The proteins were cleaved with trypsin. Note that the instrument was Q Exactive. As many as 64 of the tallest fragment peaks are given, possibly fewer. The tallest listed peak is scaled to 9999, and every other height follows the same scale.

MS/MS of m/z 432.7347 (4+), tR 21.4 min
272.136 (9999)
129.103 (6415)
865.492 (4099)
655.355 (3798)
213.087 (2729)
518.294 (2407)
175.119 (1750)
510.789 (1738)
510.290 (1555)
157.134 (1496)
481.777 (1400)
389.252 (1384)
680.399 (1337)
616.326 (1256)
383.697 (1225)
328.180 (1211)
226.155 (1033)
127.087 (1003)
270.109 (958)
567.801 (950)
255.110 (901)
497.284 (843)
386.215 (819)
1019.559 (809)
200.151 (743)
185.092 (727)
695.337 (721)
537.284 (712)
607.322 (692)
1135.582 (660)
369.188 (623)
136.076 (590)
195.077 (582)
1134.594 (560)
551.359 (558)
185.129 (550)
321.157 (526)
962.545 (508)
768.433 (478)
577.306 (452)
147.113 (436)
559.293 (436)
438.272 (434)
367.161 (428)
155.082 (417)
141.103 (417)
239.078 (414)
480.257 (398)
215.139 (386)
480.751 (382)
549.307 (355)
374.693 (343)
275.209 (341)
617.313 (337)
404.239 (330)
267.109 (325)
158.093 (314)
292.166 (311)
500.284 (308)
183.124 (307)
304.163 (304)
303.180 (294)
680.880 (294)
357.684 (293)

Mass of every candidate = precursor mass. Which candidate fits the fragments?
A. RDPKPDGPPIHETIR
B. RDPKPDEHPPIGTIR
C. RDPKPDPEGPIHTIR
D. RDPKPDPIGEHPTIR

Candidate A.

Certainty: 99%
Peaks accounted for: internal GP-CO 127.087, internal GP 155.082, y1-NH3 158.093, y1 175.119, internal DP-CO 185.092, internal DP 213.087, internal TI 215.139, internal PK 226.155, b2-NH3 255.110, internal HE 267.109, internal PDG 270.109, b2 272.136, y5(2+) 328.180, internal PDGP 367.161, b3 369.188, b7-H2O(2+) 374.693, b7(2+) 383.697, y3 389.252, b4-NH3 480.257, b9(2+) 480.751, y8(2+) 481.777, b4 497.284, y4-H2O 500.284, y9(2+) 510.290, y9(2+) isotope 510.789, y4 518.294, y10-NH3(2+) 559.293, y10(2+) 567.801, b5-NH3 577.306, y11-H2O(2+) 607.322, y11(2+) 616.326, y5 655.355, y6 768.433, y7 865.492, y8 962.545, y9 1019.559, y10 1134.594